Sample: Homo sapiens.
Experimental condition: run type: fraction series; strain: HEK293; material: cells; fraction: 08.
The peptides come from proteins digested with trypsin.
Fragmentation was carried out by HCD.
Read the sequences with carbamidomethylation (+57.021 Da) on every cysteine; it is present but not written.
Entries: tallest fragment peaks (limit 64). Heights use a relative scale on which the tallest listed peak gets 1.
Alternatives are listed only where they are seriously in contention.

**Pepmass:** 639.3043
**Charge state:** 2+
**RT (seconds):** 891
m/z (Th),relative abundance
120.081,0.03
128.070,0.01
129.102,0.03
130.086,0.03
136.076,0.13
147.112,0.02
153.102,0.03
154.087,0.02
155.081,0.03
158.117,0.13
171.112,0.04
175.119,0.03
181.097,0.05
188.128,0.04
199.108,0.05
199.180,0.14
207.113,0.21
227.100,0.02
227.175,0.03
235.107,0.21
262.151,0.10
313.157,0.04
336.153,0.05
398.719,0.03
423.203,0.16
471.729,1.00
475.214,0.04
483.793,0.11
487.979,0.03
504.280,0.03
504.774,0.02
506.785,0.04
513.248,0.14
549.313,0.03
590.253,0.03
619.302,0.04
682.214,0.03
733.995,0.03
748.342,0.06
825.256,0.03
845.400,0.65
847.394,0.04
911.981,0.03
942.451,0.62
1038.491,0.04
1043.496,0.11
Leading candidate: AYTPPEDLQ(+0.98)SR (prob. 99%)
Formula: C55H84N14O21
Calculated mass: 1276.5935 Da
Precursor error: +0.4 ppm
Matched intensity: 77%
From protein: Large ribosomal subunit protein mL50 (MRPL50, Q8N5N7)
Protein positions: 59-69
Organism: Homo sapiens
Observed mass: 1276.594 Da
Explained peaks:
y1 175.119
y2 262.151
y4 504.280
y5 619.302
y6 748.342
y7 845.400
y7²⁺ 423.203
y8 942.451
y8²⁺ 471.729
y9 1043.496
b2 235.107
b3 336.153
y9-H2O²⁺ 513.248
a2 207.113
internal TP-CO 171.112
internal TP-H2O 181.097
internal TP 199.108
internal PE 227.100
imm. Y 136.076